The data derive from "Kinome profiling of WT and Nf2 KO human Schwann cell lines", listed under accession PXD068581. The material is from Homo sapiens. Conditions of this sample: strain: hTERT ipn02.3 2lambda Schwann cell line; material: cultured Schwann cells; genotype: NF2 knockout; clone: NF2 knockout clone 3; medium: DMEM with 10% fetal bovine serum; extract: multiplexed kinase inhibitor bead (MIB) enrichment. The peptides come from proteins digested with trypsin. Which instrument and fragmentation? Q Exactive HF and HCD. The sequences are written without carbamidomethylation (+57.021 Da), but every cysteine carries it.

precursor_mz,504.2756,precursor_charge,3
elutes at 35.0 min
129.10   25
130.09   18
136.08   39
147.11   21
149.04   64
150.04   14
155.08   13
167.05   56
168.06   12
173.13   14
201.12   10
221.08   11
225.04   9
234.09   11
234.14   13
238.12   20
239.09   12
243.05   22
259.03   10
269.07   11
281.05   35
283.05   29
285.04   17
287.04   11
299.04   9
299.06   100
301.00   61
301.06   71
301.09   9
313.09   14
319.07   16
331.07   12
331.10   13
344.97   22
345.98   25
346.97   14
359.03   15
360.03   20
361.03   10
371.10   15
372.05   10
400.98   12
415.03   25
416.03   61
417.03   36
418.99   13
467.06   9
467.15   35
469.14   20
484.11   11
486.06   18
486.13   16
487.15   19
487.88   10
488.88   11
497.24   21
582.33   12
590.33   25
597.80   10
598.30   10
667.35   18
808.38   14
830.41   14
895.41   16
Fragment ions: 147.11 (y1), 582.33 (y5), 497.24 (b4), 667.35 (b6), 830.41 (b7), 597.80 (b10^2+), 129.10 (y1-H2O), 130.09 (y1-NH3), 201.12 (y2-NH3), 136.08 (immonium Y), 598.30 (b10^2+ iso1)
Candidate: QRPDIGYVHQVAK
Confidence in the match: 70%
Other contenders: something else, probability 30%
Precursor neutral mass: 1509.805 Da